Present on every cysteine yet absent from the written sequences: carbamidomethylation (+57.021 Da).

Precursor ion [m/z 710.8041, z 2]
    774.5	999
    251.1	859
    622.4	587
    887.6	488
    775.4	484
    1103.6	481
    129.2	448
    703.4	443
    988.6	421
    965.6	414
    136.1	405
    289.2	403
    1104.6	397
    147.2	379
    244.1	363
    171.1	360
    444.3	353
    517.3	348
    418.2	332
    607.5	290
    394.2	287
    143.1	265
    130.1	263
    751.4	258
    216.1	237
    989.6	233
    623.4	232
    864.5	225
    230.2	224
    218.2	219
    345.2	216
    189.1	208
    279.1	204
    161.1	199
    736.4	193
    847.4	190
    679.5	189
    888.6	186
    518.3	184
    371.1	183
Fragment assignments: {"129.2": "y(1)-18", "136.1": "imm. Y", "147.2": "y(1)", "216.1": "y(2)-18", "251.1": "a(2)", "279.1": "b(2)", "394.2": "b(3)", "622.4": "y(6)", "623.4": "y(6)+i", "736.4": "y(7)", "847.4": "y(8)-17", "864.5": "y(8)"}
Peptide: DYDYQNPGFSSK (99%)
Mods: none
Formula: C63H85N15O23
Precursor error: -0.4 ppm
Intensity explained: 31%
Bond coverage: 6 of 11
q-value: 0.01
Protein match: ShKT domain-containing protein (A0A913Y9P9)

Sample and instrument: In terms of species, the sample is from Exaiptasia diaphana. Experimental condition: material: host tissue fraction (symbionts removed). The sample was digested using trypsin. The instrument was Orbitrap Fusion Lumos, and the fragmentation method was HCD. Low-resolution MS/MS; allow 0.5 m/z on fragment masses.